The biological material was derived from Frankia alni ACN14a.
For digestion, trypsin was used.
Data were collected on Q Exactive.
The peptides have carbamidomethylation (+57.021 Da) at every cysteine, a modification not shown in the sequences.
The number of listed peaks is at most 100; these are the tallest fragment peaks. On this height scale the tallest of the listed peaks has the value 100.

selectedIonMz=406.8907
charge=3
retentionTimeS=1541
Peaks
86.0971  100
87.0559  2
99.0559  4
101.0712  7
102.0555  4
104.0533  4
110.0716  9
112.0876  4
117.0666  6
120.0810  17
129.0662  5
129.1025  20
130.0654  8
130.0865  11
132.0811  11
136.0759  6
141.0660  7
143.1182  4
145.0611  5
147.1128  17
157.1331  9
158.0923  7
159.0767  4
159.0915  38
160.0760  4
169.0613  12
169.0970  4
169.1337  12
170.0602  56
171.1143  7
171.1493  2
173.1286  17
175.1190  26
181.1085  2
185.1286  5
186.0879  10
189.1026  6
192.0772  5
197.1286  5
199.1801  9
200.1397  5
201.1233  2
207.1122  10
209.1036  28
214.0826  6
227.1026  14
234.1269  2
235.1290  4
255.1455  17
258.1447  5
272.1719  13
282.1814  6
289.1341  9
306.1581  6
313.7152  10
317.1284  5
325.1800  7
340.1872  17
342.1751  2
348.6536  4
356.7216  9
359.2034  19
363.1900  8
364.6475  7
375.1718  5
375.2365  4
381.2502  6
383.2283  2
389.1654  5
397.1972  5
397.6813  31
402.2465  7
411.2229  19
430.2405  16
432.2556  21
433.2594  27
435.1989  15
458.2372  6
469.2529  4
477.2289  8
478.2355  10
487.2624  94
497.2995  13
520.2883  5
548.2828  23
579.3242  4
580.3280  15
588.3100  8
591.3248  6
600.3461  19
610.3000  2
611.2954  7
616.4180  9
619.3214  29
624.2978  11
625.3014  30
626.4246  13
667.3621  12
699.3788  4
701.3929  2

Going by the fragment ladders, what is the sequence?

The precursor's neutral mass is 1217.650 Da, given m/z 406.8907 and charge 3+.

y ladder as read from the C-terminus, with water plus a proton (19.018) as the base:
y1 175.1190: +156.1012 = R
y2 272.1719: +97.0529 = P
y3 359.2034: +87.0315 = S
y4 430.2405: +71.0371 = A
y5 487.2624: +57.0219 = G
y6 600.3461: +113.0837 = L/I
MH+ - last y ion: 618.31 = a stretch that the mass alone does not identify

b series | from N-terminus | start H+ (1.007):
b2 209.1036: +208.0963 = a gap that may be A + H (this step gives no order)
b3 306.1581: +97.0545 = P
b4 435.1989: +129.0408 = E
b5 548.2828: +113.0839 = L/I
b6 619.3214: +71.0386 = A

Combined: {208.0963}PELALGASPR. These steps give only the mass of each gap. Leu and Ile weigh the same, so both are written L.

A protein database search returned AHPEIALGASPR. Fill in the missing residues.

AH accounts for the 208.0963 gap (calc. 208.096).
Total: 1217.652 Da calculated, 1217.650 Da from the precursor.

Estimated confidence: 99%
Fragment annotation: 175.1190 = y1; 272.1719 = y2; 359.2034 = y3; 430.2405 = y4; 487.2624 = y5; 600.3461 = y6; 209.1036 = b2; 306.1581 = b3; 435.1989 = b4; 548.2828 = b5; 619.3214 = b6; 158.0923 = y1-17; 255.1455 = y2-17; 342.1751 = y3-17; 207.1122 = y4-17^2; 469.2529 = y5-18; 235.1290 = y5-18^2; 181.1085 = a2; 520.2883 = a5; 591.3248 = a6; 340.1872 = int(PEI); 411.2229 = int(PEIA); 86.0971 = imm. L/I; 102.0555 = imm. E; 110.0716 = imm. H; 112.0876 = imm. R-17